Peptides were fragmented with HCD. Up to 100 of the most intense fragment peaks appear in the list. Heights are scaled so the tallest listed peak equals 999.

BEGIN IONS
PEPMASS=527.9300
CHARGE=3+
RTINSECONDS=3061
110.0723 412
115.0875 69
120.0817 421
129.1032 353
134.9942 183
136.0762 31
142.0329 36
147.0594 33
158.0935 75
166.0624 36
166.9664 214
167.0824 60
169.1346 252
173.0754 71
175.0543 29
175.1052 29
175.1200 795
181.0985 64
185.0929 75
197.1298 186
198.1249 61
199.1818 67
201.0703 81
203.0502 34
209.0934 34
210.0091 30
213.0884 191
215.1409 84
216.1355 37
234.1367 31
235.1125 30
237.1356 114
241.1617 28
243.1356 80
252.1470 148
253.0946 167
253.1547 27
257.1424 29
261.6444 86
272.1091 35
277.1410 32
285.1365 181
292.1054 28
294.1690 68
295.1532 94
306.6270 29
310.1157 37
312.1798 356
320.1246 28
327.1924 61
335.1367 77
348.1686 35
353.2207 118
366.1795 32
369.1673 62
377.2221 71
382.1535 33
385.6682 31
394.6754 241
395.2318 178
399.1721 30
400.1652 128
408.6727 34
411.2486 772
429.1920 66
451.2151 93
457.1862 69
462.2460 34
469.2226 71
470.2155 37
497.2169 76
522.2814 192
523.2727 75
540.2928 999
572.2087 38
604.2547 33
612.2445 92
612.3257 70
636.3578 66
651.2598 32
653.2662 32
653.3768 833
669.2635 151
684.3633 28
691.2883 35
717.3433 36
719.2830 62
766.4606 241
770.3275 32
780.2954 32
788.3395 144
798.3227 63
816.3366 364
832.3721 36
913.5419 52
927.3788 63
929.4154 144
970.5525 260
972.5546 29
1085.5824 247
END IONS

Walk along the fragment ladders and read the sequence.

Precursor m/z = 527.9300, charge = 3+, neutral mass = 1580.768 Da.

The y series goes from the C-terminus, and its starting value is water plus a proton (19.018):
y1 175.1200: +156.1022 = R
y2 312.1798: +137.0598 = H
y3 411.2486: +99.0688 = V
y4 540.2928: +129.0442 = E
y5 653.3768: +113.0840 = L/I
y6 766.4606: +113.0838 = L/I
y8 970.5525: +204.0919 = perhaps F + G (order unknown)
y9 1085.5824: +115.0299 = D
What remains between the final y ion and the whole peptide (MH+)? 496.19 = unidentified residues

Reading the b ions from the N-terminus, with a proton (1.007) as the start:
b2 213.0884: +212.0811 = perhaps D + P (order unknown)
b4 497.2169: +284.1285 = perhaps F + H (order unknown)
b5 612.2445: +115.0276 = D
b6 669.2635: +57.0190 = G
b7 816.3366: +147.0731 = F
b8 929.4154: +113.0788 = L/I

What the steps support is <212.0811><284.1285>DGFLLEVHR; they leave the rest open. Leu and Ile weigh the same, so both are written L.

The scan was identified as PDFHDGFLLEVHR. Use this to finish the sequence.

PD weighs 212.080, for the gap of 212.0811.
FH weighs 284.127, for the gap of 284.1285.
Peptide mass: 1580.774 Da (calculated).

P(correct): 0.90
Interpreted peaks: 540.2928 [y4]; 653.3768 [y5]; 175.1200 [y1]; 411.2486 [y3]; 120.0817 [imm F]; 110.0723 [imm H]; 816.3366 [b7]; 312.1798 [y2]; 970.5525 [y8]; 1085.5824 [y9]; 766.4606 [y6]; 522.2814 [y4-H2O]; 213.0884 [b2]; 285.1365 [internal FH]; 253.0946 [internal HD]; 669.2635 [b6]; 788.3395 [a7]; 929.4154 [b8]; 400.1652 [internal DFH]; 237.1356 [internal VH]; 295.1532 [y2-NH3]; 612.2445 [b5]; 261.6444 [y4-H2O²⁺]; 215.1409 [internal LE-CO]; 243.1356 [internal LE]; 335.1367 [b6²⁺]; 497.2169 [b4]; 158.0935 [y1-NH3]; 185.0929 [a2]; 469.2226 [a4]; 457.1862 [internal FHDG]; 294.1690 [y2-H2O]; 798.3227 [b7-H2O]; 327.1924 [y5²⁺]; 310.1157 [internal HDG]; 348.1686 [internal EVH-H2O]; 408.6727 [b7²⁺]; 651.2598 [b6-H2O]; 366.1795 [internal EVH]; 306.6270 [b5²⁺]; 257.1424 [internal FH-CO]; 320.1246 [internal DGF]